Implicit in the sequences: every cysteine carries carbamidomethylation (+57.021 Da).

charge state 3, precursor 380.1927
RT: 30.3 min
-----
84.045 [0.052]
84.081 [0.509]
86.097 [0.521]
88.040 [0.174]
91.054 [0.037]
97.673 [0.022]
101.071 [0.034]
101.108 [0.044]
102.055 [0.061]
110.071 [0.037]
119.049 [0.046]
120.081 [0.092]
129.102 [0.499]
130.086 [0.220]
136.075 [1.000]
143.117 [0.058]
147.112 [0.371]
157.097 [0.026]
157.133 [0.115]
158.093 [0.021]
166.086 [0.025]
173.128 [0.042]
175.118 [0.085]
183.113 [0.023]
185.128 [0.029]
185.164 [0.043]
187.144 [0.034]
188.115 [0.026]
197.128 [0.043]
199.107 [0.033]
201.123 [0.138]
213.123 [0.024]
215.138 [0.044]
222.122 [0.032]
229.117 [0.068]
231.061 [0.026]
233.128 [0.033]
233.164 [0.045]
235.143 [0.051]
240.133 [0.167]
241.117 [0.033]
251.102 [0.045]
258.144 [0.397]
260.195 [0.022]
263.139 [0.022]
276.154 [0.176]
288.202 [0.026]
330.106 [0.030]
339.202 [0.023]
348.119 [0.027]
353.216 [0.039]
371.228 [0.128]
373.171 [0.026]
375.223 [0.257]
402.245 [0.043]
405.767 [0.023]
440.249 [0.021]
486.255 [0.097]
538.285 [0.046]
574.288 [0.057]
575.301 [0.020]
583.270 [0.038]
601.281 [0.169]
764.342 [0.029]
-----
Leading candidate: KQ[Deamidated]IN[Deamidated]DYVEK, firm
Mods: deamidation on Q2 and deamidation on N4 | Calculated monoisotopic mass: 1137.5554 Da | Explained intensity: 79% | Bond coverage: 7 of 8 | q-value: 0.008 | Protein: Alpha-1-antitrypsin (SERPINA1, P01009) | Location: 179-187 | Protein's organism: Homo sapiens | Measured neutral mass: 1137.556 Da | Order taken from the database: K1-Q2
Peak annotations:
-----
84.045 [0.052] [imm E-H2O]
84.081 [0.509] [imm K-NH3]
86.097 [0.521] [imm L/I]
88.040 [0.174] [imm D]
91.054 [0.037] [none]
97.673 [0.022] [none]
101.071 [0.034] [none]
101.108 [0.044] [a1]
102.055 [0.061] [imm E]
110.071 [0.037] [none]
119.049 [0.046] [none]
120.081 [0.092] [none]
129.102 [0.499] [y1-H2O]
130.086 [0.220] [y1-NH3]
136.075 [1.000] [imm Y]
143.117 [0.058] [none]
147.112 [0.371] [y1]
157.097 [0.026] [none]
157.133 [0.115] [none]
158.093 [0.021] [none]
166.086 [0.025] [none]
173.128 [0.042] [none]
175.118 [0.085] [none]
183.113 [0.023] [none]
185.128 [0.029] [none]
185.164 [0.043] [none]
187.144 [0.034] [none]
188.115 [0.026] [y3++]
197.128 [0.043] [none]
199.107 [0.033] [none]
201.123 [0.138] [int. IN[Deamidated]-CO]
213.123 [0.024] [none]
215.138 [0.044] [none]
222.122 [0.032] [none]
229.117 [0.068] [int. IN[Deamidated]]
231.061 [0.026] [int. N[Deamidated]D]
233.128 [0.033] [none]
233.164 [0.045] [none]
235.143 [0.051] [int. YV-CO]
240.133 [0.167] [b2-H2O]
241.117 [0.033] [b2-NH3]
251.102 [0.045] [none]
258.144 [0.397] [b2]
260.195 [0.022] [none]
263.139 [0.022] [int. YV]
276.154 [0.176] [y2]
288.202 [0.026] [none]
330.106 [0.030] [none]
339.202 [0.023] [none]
348.119 [0.027] [none]
353.216 [0.039] [b3-H2O]
371.228 [0.128] [b3]
373.171 [0.026] [none]
375.223 [0.257] [y3]
402.245 [0.043] [none]
405.767 [0.023] [none]
440.249 [0.021] [none]
486.255 [0.097] [b4]
538.285 [0.046] [y4]
574.288 [0.057] [none]
575.301 [0.020] [none]
583.270 [0.038] [b5-H2O]
601.281 [0.169] [b5]
764.342 [0.029] [b6]
-----

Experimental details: Source species: Homo sapiens. Recorded for this sample: material: dental calculus (archaeological). The proteins underwent trypsin digestion. Spectra were acquired by HCD fragmentation; the instrument was Q Exactive Plus.